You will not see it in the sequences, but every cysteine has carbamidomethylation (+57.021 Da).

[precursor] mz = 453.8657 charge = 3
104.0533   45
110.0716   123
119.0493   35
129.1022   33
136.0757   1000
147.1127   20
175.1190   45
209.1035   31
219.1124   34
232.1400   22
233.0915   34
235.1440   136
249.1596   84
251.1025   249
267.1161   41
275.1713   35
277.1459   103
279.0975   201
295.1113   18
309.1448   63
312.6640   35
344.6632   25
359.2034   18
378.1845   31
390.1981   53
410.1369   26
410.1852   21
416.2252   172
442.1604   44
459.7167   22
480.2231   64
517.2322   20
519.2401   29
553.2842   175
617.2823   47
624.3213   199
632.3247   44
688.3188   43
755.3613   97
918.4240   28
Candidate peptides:
  VYDYMAHGTM[Oxidation]R (85%)
PTMs: oxidation on M10 | Precursor mass error: +0.4 ppm | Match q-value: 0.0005 | Neutral mass: 1358.575 Da | Residues the ladder does not order: V1-Y4, G8-M10
Assigned peaks:
104.0533   45 (imm. M)
110.0716   123 (imm. H)
119.0493   35 (unassigned)
129.1022   33 (unassigned)
136.0757   1000 (imm. Y)
147.1127   20 (unassigned)
175.1190   45 (y1)
209.1035   31 (int. AH)
219.1124   34 (unassigned)
232.1400   22 (unassigned)
233.0915   34 (unassigned)
235.1440   136 (a2)
249.1596   84 (unassigned)
251.1025   249 (int. YD-CO)
267.1161   41 (int. YM-CO)
275.1713   35 (unassigned)
277.1459   103 (y5-CH4SO++)
279.0975   201 (int. YD)
295.1113   18 (int. YM)
309.1448   63 (y5++)
312.6640   35 (y6-CH4SO++)
344.6632   25 (y6++)
359.2034   18 (y3-CH4SO)
378.1845   31 (y7-CH4SO++)
390.1981   53 (unassigned)
410.1369   26 (int. DYM)
410.1852   21 (y7++)
416.2252   172 (y4-CH4SO)
442.1604   44 (int. YDY)
459.7167   22 (unassigned)
480.2231   64 (y4)
517.2322   20 (unassigned)
519.2401   29 (unassigned)
553.2842   175 (y5-CH4SO)
617.2823   47 (y5)
624.3213   199 (y6-CH4SO)
632.3247   44 (unassigned)
688.3188   43 (y6)
755.3613   97 (y7-CH4SO)
918.4240   28 (y8-CH4SO)

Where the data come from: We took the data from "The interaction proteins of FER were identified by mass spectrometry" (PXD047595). Species: Arabidopsis thaliana. Sample details: genotype: FER-GFP transgenic; treatment: FER-GFP pull-down. Protease for the digest: trypsin. For these measurements the instrument was Q Exactive Plus and fragmentation was done by HCD.